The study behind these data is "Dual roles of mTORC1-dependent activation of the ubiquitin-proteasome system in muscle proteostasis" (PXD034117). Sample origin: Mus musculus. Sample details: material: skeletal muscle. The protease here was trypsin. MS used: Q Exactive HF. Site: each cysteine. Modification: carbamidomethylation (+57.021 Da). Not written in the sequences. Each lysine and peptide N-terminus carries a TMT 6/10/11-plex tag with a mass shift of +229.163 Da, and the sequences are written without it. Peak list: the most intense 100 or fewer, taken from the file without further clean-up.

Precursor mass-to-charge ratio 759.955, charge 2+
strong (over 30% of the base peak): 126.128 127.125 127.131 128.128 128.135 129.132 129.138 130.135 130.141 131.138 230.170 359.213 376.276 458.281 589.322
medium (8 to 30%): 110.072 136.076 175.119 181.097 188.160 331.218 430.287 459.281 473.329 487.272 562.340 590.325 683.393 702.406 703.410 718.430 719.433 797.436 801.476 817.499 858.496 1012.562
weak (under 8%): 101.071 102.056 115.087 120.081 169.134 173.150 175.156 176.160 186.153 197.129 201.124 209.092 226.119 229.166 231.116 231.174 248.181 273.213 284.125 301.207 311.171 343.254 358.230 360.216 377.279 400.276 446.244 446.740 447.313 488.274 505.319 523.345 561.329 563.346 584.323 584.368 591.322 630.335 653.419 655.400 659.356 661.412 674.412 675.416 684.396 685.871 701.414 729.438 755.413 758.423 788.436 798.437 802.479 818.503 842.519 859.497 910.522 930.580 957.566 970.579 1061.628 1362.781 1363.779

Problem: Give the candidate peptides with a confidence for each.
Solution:
1. EVMIVGVGEK [very high, 99%]

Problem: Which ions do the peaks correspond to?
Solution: immonium E = 102.056; reporter ion = 126.128; reporter ion = 127.125; reporter ion = 127.131; reporter ion = 128.128; reporter ion = 128.135; reporter ion = 129.132; reporter ion = 129.138; reporter ion = 130.135; reporter ion = 130.141; reporter ion = 131.138; whole tag = 230.170; VM internal = 231.116; whole tag isotope = 231.174; a1 = 331.218; b1 = 359.213; b1 isotope = 360.216; y1 = 376.276; y1 isotope = 377.279; a2 = 430.287; b2 = 458.281; b2 isotope = 459.281; y2 = 505.319; a3 = 561.329; y3 = 562.340; y3 isotope = 563.346; b3 = 589.322; b3 isotope = 590.325; y4 = 661.412; a4 = 674.412; a4 isotope = 675.416; b4 = 702.406; b4 isotope = 703.410; y5 = 718.430; y5 isotope = 719.433; b5 = 801.476; b5 isotope = 802.479; y6 = 817.499; y6 isotope = 818.503; b6 = 858.496; b6 isotope = 859.497; y7 = 930.580; b7 = 957.566; y8 = 1061.628

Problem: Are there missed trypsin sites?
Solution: No missed sites.

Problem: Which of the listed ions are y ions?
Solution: y1, y2, y3, y4, y5, y6, y7 and y8.

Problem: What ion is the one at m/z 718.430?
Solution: m/z 718.430 is assigned as y5, that is, the last 5 residues (GVGEK), charge 1+.

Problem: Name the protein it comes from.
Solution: ATP synthase F(1) complex subunit gamma, mitochondrial (Atp5f1c, Q91VR2), residues 127 to 136.